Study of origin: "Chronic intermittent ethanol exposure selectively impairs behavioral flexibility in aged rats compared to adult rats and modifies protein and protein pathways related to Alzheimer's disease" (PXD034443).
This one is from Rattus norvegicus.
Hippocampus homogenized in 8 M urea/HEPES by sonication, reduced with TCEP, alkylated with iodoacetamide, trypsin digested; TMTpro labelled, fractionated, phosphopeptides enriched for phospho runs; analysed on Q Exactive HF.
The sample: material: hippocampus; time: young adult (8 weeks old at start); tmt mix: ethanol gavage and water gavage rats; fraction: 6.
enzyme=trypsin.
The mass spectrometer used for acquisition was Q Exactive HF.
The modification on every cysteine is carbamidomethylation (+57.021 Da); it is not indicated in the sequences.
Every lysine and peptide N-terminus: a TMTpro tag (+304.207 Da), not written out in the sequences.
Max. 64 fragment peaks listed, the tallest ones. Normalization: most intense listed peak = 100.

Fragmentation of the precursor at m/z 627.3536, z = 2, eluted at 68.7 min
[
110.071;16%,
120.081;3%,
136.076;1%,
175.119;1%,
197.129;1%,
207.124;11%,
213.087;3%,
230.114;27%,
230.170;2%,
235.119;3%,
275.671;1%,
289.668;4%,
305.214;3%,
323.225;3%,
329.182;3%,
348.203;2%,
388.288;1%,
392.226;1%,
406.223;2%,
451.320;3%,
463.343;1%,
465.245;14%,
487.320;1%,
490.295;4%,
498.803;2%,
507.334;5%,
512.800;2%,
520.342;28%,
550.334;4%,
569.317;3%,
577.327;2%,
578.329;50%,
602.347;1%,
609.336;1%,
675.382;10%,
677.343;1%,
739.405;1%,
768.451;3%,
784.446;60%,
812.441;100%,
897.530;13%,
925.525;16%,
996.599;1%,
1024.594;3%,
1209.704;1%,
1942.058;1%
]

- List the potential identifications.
  CLPHIVPN 0.98

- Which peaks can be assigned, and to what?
  110.071 = H immonium, 197.129 = int VP, 207.124 = int PH-CO, 213.087 = y(2)-NH3, 230.114 = y(2), 235.119 = int PH, 305.214 = intact tag, 329.182 = y(3), 348.203 = int LPH, 465.245 = b(1), 512.800 = b(6)++, 550.334 = a(2), 578.329 = b(2), 675.382 = b(3), 784.446 = a(4), 812.441 = b(4), 897.530 = a(5), 925.525 = b(5), 996.599 = a(6), 1024.594 = b(6)

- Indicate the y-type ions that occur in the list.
  y2 and y3.

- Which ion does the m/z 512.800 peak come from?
  m/z 512.800 is assigned as b(6)++, that is, the first 6 residues (CLPHIV), charge 2+.